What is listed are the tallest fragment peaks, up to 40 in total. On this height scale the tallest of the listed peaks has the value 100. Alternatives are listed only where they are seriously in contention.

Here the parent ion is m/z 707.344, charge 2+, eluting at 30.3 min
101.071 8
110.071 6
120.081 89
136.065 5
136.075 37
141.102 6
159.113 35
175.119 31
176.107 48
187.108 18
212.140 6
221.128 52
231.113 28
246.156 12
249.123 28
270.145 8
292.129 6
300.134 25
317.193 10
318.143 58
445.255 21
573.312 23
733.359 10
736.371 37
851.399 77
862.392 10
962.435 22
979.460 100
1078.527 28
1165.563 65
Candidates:
- FTSVQDYQQAAR (0.99)
Mods: none
Calculated mass: 1412.6684 Da
Share of listed intensity explained: 86%
Bonds covered: 10 of 11
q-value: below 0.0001
Precursor neutral mass: 1412.673 Da
Order not shown by the fragments: F1-T2
Peak assignments:
101.071 8 imm. Q
110.071 6 ?
120.081 89 imm. F
136.065 5 ?
136.075 37 imm. Y
141.102 6 ?
159.113 35 int. SV-28
175.119 31 y1
176.107 48 ?
187.108 18 int. SV
212.140 6 ?
221.128 52 a2
231.113 28 b2-18
246.156 12 y2
249.123 28 b2
270.145 8 ?
292.129 6 int. YQ
300.134 25 ?
317.193 10 y3
318.143 58 b3-18
445.255 21 y4
573.312 23 y5
733.359 10 ?
736.371 37 y6
851.399 77 y7
862.392 10 ?
962.435 22 y8-17
979.460 100 y8
1078.527 28 y9
1165.563 65 y10

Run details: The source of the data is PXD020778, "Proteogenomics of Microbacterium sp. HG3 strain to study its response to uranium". This one is from Microbacterium sp. Sample details: strain: HG3. The enzyme used for digestion was trypsin. Instrument: Q Exactive HF.